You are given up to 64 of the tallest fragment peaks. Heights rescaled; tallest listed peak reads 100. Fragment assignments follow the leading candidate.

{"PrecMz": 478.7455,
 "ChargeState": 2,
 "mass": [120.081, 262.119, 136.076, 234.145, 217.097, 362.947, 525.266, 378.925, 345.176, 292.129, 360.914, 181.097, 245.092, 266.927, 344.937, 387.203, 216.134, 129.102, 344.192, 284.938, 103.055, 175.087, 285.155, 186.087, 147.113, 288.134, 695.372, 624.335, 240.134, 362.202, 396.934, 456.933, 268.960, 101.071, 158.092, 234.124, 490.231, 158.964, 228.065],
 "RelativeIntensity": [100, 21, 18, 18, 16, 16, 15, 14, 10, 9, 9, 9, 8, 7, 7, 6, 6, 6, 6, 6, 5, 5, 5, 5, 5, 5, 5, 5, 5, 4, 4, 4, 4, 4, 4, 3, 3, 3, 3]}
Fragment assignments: 147.113 is y1; 234.145 is y2; 362.202 is y3; 525.266 is y4; 624.335 is y5; 695.372 is y6; 262.119 is b2; 129.102 is y1-18; 216.134 is y2-18; 344.192 is y3-18; 345.176 is y3-17; 245.092 is b2-17; 234.124 is a2; 158.092 is internal NA-28; 186.087 is internal NA; 285.155 is internal NAV; 292.129 is internal YQ; 101.071 is Q immonium; 120.081 is F immonium; 136.076 is Y immonium
Top hit: FNAVYQSK
Est. probability: 99%
PTMs: none; Chemical formula: C44H65N11O13; Precursor error: +0.1 ppm; Matched intensity: 66%; Backbone bonds with an ion: 6 of 7; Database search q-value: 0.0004; Order not shown by the fragments: F1-N2

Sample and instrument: The analysed material came from Rattus norvegicus. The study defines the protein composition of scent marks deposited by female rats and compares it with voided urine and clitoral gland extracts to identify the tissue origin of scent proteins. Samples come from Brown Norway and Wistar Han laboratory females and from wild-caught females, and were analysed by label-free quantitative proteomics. Sample details: method: nanoLC-MS/MS, data-dependent acquisition, label-free. Digestion was done with trypsin.